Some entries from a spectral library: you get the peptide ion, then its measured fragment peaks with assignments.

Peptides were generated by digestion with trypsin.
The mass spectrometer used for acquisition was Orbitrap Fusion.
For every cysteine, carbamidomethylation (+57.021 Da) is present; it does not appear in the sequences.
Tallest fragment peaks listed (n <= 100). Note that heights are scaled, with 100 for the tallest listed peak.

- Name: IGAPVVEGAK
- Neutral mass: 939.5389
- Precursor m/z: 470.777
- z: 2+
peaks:
827.460|65 (y9)
770.438|6 (y8)
732.389|6
699.403|76 (y7)
653.354|5
602.353|29 (y6)
503.282|61 (y5)
425.242|16 (internal PVVE)
415.225|16
404.214|24 (y4)
350.204|71 (y7++)
329.184|6
325.188|5 (internal GAPV)
296.196|7 (internal PVV)
275.171|35 (y3)
269.361|5
242.151|18 (b3)
240.136|5
226.120|8 (internal GAP)
218.149|4 (y2)
201.123|5 (y2-NH3)
200.139|5 (y2-H2O)
197.128|41 (internal PV)
187.108|5
185.129|4
175.119|24
173.129|4
171.127|4
171.113|100 (b2)
169.134|26 (internal PV-CO)
169.097|6 (internal AP)
157.097|3
Chance of being right: 0.99

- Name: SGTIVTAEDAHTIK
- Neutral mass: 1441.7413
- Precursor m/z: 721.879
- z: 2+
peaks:
1087.650|14
1084.559|64 (y10)
1066.554|9 (y10-H2O)
1023.655|15
985.493|100 (y9)
967.478|23 (y9-H2O)
938.455|5
920.435|14
917.548|28
884.443|33 (y8)
873.509|10
872.491|20
853.550|30
846.512|77
839.390|13
825.372|8
821.378|14
813.404|18 (y7)
807.366|4
795.381|4
782.509|64
726.306|15
724.332|4
712.872|4 (parent-H2O++)
708.294|5
696.317|4
684.365|11 (y6)
625.251|17
608.368|4
607.248|3
599.350|5
598.319|5
597.262|4
570.334|4
569.339|23 (y5)
527.283|5
509.271|4
499.292|10
498.301|18 (y4)
481.279|3 (y4-NH3)
480.288|10 (y4-H2O)
459.274|11
458.257|3 (b5)
442.725|3 (y8++)
440.252|5 (b5-H2O)
430.245|5
428.212|3
424.217|4
423.759|15
422.241|3
414.196|11
413.248|3
411.188|3
396.186|27
391.758|3
361.243|5 (y3)
359.193|31 (b4)
357.177|4
353.180|3
352.197|4 (internal HTI)
341.182|47 (b4-H2O)
339.164|16
331.196|22 (a4)
327.166|13
323.169|3
314.184|3
313.186|42
313.150|4
300.155|10
299.170|11
297.155|3
296.166|3
282.145|4
260.196|5 (y2)
254.149|9
246.108|66 (b3)
244.164|3
240.097|4
239.112|5
229.118|9
228.133|6
228.097|50 (b3-H2O)
218.113|4 (a3)
216.098|3
215.139|12
213.160|10
211.107|9
201.123|21
201.087|5
200.103|15
197.129|4
195.087|3
187.144|15
186.087|5
185.164|5
183.113|9
175.119|13
171.112|5
169.133|11
159.076|3
Chance of being right: 0.99

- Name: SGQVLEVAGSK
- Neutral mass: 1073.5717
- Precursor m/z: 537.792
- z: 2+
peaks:
945.497|3
824.370|15
803.470|5
802.455|11
748.068|3
714.456|4
704.394|5
703.400|26 (y7)
649.342|4
648.348|20
590.308|15 (y6)
573.308|3
571.259|8
534.209|3
529.257|3
528.291|3
485.285|17
481.813|9
461.270|16 (y5)
456.759|3 (y9-H2O++)
443.834|4
388.725|3
372.183|3 (b4)
371.240|4
362.201|10 (y4)
344.189|3 (y4-H2O)
327.164|4
291.166|12 (y3)
273.118|34 (b3)
272.172|22
255.144|11
251.150|12
244.165|11
244.128|9
243.133|9
234.144|4 (y2)
227.103|3
226.118|13
223.155|29
215.138|13
213.159|5
201.123|5
200.139|27
199.179|3
199.071|3
187.144|11
187.107|3
186.087|10
185.163|17
185.128|5
185.092|4
183.112|12
175.119|43
173.128|5
171.112|9
162.087|11
159.076|3
158.092|5
157.133|6
157.096|4
155.118|4
155.081|9
147.112|16 (y1)
145.060|21 (b2)
143.118|15
143.081|3
138.065|4
136.076|16
130.086|11 (y1-NH3)
129.102|79 (y1-H2O)
129.066|3
127.087|3
126.907|3
120.081|9
117.066|4 (a2)
115.086|6
112.087|3
110.071|51
102.055|11 (E immonium)
101.071|62 (Q immonium)
95.596|3
92.088|5
88.039|10
87.056|3
86.097|100 (L/I immonium)
84.081|72 (K-NH3 immonium)
84.045|27 (E-H2O immonium)
Chance of being right: 0.99